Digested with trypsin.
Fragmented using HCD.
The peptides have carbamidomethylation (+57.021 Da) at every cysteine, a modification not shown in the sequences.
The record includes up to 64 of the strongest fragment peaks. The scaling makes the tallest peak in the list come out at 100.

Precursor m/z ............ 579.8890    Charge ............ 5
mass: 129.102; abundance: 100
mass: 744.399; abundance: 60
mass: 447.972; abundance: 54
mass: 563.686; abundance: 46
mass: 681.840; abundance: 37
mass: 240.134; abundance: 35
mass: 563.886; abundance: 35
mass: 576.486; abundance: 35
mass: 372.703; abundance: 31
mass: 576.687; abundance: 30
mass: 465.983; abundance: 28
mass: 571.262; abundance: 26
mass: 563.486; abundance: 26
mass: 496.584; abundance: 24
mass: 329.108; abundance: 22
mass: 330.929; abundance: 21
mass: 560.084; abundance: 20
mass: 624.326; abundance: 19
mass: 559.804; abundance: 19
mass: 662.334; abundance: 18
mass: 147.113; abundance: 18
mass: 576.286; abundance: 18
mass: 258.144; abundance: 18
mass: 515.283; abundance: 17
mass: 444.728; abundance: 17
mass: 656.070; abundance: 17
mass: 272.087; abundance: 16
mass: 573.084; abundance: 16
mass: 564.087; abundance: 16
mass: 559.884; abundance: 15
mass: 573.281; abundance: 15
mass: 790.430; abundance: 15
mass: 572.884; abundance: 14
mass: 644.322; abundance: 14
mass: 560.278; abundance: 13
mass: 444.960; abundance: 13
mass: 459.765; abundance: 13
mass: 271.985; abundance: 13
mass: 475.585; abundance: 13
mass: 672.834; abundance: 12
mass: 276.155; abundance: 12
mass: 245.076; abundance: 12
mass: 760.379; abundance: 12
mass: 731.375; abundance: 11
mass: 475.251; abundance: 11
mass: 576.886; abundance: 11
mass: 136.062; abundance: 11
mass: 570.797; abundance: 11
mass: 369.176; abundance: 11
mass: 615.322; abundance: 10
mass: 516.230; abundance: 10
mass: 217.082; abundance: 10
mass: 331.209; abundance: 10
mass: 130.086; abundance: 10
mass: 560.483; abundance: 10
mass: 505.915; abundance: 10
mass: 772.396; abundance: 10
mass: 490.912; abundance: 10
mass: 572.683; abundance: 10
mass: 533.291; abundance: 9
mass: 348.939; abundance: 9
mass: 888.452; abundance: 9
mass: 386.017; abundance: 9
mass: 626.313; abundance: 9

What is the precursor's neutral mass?
The expression (m/z − 1.00728) × 5 evaluates to 2894.409 Da.

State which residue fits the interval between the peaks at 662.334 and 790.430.
The gap comes to 128.096. The residue that fits is lysine (K), residue mass 128.095.

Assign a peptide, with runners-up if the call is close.
EKEKKEEEKM(ox)EVDEAEKKEEKEK
Reliability: confident
Lower-ranked matches: none in contention

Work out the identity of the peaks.
y1-H2O 129.10 | y1-NH3 130.09 | y1 147.11 | b2-H2O 240.13 | b2 258.14 | y2 276.16 | b3-H2O 369.18 | y7 2+ 459.77 | b4 515.28 | int KEEE 516.23 | y4 533.29 | y9 2+ 559.80 | b9-H2O 2+ 570.80 | prec-H2O 5+ 576.29 | prec-NH3 5+ 576.49 | prec-NH3 5+ isotope 576.69 | prec-NH3 5+ 2nd isotope 576.89 | y10-H2O 2+ 615.32 | y10 2+ 624.33 | y5-H2O 644.32 | y5 662.33 | y11-H2O 2+ 672.83 | y11 2+ 681.84 | y12 2+ 731.38 | y6 790.43

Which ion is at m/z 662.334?
The peak at m/z 662.334 belongs to y5, i.e. the last 5 residues (EEKEK), charge 1+.

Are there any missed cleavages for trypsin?
Yes, 7: after K2, K4, K5, K9, K17, K18 and K21.

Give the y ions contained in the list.
y1, y2, y4, y5, y6, y7, y9, y10, y11 and y12.